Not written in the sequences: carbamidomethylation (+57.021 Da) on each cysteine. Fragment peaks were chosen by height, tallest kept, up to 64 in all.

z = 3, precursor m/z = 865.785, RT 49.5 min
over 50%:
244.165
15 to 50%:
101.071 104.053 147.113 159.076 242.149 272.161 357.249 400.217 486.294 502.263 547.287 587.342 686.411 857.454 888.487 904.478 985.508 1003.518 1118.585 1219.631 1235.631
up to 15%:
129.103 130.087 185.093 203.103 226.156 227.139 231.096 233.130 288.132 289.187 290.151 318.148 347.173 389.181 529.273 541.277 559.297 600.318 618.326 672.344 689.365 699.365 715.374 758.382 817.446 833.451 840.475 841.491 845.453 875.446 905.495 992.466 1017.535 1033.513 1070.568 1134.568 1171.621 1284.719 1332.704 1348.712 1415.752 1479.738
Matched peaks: y1 147.113; y2 244.165; y3 357.249; y4 486.294; y5 587.342; y6 686.411; y7 817.446; y8 888.487; y9 1017.535; y10 1118.585; y11 1219.631; y12 1332.704; y13 1479.738; b2 159.076; b3 272.161; b4 400.217; b5 547.287; b6 618.326; b7 689.365; b9 875.446; b11 1003.518; y1-H2O 129.103; y1-NH3 130.087; y2-H2O 226.156; y2-NH3 227.139; y13-CH4SO 1415.752; b5-H2O 529.273; b6-H2O 600.318; b7-NH3 672.344; b8-H2O 758.382; b9-H2O 857.454; b11-H2O 985.508; int(TT-H2O) 185.093; int(TT) 203.103; int(TE) 231.096; int(LQ) 242.149; int(FAA) 290.151; int(GLM[+15.9949]) 318.148; int(QFA) 347.173; Imm-Q 101.071; Imm-M 104.053
Sequences that fit:
* SALQFAASVAGLM[+15.9949]ITTEAMVTELPK (prob. 70%)
* SALQFAASVAGLMITTEAM[+15.9949]VTELPK (prob. 30%)

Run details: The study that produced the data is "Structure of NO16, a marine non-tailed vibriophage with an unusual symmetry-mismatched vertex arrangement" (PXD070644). Species in the dataset: Vibrio anguillarum and Elsinorevirus NO16. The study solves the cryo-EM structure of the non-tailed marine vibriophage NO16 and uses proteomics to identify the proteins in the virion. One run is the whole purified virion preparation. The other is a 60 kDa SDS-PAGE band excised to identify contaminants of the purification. Recorded for this sample: material: SDS-PAGE gel band (60 kDa) of purified phage preparation; extract: in-gel trypsin digestion. Proteins were cut into peptides with trypsin. Acquisition: HCD on Orbitrap Exploris 240.